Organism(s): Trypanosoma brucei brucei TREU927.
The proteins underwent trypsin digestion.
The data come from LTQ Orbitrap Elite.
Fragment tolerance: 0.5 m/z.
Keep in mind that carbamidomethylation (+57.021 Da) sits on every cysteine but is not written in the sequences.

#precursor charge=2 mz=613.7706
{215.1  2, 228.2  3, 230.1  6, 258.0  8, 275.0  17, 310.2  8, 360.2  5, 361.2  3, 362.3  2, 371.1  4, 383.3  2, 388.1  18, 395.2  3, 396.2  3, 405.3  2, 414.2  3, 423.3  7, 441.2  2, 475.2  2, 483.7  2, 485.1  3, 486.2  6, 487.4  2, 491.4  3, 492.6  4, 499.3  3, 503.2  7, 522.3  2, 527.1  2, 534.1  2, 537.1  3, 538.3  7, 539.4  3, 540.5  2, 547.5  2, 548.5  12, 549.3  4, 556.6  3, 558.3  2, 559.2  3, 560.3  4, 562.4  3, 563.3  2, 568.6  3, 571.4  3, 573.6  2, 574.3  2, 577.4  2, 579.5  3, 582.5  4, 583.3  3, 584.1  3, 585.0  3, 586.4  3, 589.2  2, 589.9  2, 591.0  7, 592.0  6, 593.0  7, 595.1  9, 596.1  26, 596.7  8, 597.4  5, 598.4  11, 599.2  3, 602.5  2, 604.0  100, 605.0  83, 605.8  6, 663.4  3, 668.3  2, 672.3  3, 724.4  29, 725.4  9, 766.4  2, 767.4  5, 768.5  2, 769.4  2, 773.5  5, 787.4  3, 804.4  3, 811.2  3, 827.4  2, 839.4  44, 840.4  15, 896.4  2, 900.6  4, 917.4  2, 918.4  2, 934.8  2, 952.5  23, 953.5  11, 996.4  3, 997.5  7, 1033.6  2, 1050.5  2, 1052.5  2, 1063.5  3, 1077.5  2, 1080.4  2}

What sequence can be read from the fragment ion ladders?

Precursor at m/z 613.7706 and 2+, hence neutral mass 1225.527 Da.

y series, read from the C-terminus, beginning at water plus a proton (19.018):
y2 310.2: +291.2 = a mass that would fit C(+57.02) + M, or K/Q + Y
y3 423.3: +113.1 = L/I
y4 538.3: +115.0 = D
y 724.4: +186.1 = a mass that would fit W, or A + D, or E + G, or S + V
y 839.4: +115.0 = D
y 952.5: +113.1 = L/I
Remainder from the last y ion to MH+: 274.0 = a mass that would fit C(+57.02) + N, or H + H

We read the b series from the N-terminus, starting from a proton (1.007):
b2 275.0: +274.0 = a mass that would fit C(+57.02) + N, or H + H
b3 388.1: +113.1 = L/I
b4 503.2: +115.1 = D
b5 560.3: +57.1 = G
b7 804.4: +244.1 = a mass that would fit D + E, or F + P, or L/I + M, or M(+15.99) + P
b8 917.4: +113.0 = L/I
b9 1080.4: +163.0 = Y
Subtracting water and the last b ion from MH+: 128.1 = K/Q

Between the cleavages of b 560.3 and y 538.3, by the precursor mass: 128.9 = E

Partial sequence: <gap 274.0>LDGEDLY(K/Q). L stands for leucine or isoleucine, which have the same mass.

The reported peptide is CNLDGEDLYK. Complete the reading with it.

274.0: C[+57.0215]N, 274.074 by calculation
Total: 1225.529 Da calculated, 1225.527 Da from the precursor.

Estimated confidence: 99%
Annotated peaks: 310.2 y2, 423.3 y3, 538.3 y4, 724.4 y6, 839.4 y7, 952.5 y8, 275.0 b2, 388.1 b3, 503.2 b4, 560.3 b5, 804.4 b7, 917.4 b8, 1080.4 b9, 258.0 b2-NH3, 371.1 b3-NH3, 486.2 b4-NH3, 672.3 b6-NH3, 1063.5 b9-NH3, 360.2 a3, 1052.5 a9, 487.4 b4-NH3 13C, 539.4 y4 13C, 725.4 y6 13C, 840.4 y7 13C, 953.5 y8 13C